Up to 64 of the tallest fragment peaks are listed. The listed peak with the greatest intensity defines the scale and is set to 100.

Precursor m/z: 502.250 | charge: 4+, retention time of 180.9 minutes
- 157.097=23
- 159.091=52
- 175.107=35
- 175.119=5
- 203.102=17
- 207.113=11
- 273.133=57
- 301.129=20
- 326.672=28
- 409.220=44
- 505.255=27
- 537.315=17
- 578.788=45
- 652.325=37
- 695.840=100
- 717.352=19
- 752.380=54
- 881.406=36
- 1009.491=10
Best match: TTNWLSFFKNDDKYAR, near certain
Calculated mass: 2004.9694 Da | Matched intensity: 92% | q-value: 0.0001 | From protein: Outer membrane protein assembly factor BamA (bamA, Q88HI4) | Organism: Pseudomonas putida | Neutral mass: 2004.971 Da
Marked peaks:
- 157.097=23 [unknown]
- 159.091=52 [imm W]
- 175.107=35 [a2]
- 175.119=5 [y1]
- 203.102=17 [b2]
- 207.113=11 [unknown]
- 273.133=57 [internal-NW-CO]
- 301.129=20 [internal-NW]
- 326.672=28 [y5^2]
- 409.220=44 [y3]
- 505.255=27 [y8^2]
- 537.315=17 [y4]
- 578.788=45 [y9^2]
- 652.325=37 [y10^2]
- 695.840=100 [y11^2]
- 717.352=19 [unknown]
- 752.380=54 [y12^2]
- 881.406=36 [y7]
- 1009.491=10 [y8]

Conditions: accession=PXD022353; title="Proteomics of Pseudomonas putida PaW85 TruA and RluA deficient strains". The sample originates from Pseudomonas putida KT2440. Sample conditions: strain: PaW85 (KT2440 isogenic); material: whole cells; genotype: truA deletion; medium: M9 glucose + casamino acids; time: mid-log phase. Digestion protease: trypsin. For these measurements the instrument was LTQ Orbitrap XL.